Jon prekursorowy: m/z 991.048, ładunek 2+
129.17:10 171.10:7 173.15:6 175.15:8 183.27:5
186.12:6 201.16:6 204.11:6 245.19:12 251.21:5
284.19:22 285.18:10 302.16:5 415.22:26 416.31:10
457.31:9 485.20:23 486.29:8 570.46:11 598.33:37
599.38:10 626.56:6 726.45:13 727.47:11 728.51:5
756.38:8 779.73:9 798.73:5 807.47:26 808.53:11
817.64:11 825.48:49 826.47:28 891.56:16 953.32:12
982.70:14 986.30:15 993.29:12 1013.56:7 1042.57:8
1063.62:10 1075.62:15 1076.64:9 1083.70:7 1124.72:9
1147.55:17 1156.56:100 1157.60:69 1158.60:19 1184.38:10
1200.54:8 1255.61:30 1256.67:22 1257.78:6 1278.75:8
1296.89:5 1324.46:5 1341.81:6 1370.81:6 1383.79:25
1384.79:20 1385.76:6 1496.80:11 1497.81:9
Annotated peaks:
- 175.15: y1
- 756.38: y8
- 1156.56: y12
- 1255.61: y13
- 1383.79: y14
- 1496.80: y15
- 817.64: y16^2
- 201.16: b2
- 485.20: b4
- 598.33: b5
- 726.45: b6
- 825.48: b7
- 1042.57: y11-17
- 807.47: b7-18
- 173.15: a2
- 599.38: b5 M+1
- 1157.60: y12 M+1
- 1256.67: y13 M+1
- 1384.79: y14 M+1
- 1497.81: y15 M+1
Peptide matches:
- SIFHLKVPESSPVGSAIGR: 0.99
Modified residues: none
Calculated monoisotopic mass: 1980.0793 Da
Organism: Mus musculus
Precursor neutral mass: 1980.081 Da

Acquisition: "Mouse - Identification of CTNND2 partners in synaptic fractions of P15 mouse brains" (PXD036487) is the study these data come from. Sampled organism(s): Mus musculus. Experimental condition: strain: Swiss; material: brain synaptic membrane fraction; time: postnatal day 15. Digested with trypsin. Spectra were acquired by HCD fragmentation; the instrument was Orbitrap Fusion. Fragments were measured at unit resolution, so match them within 0.5 m/z.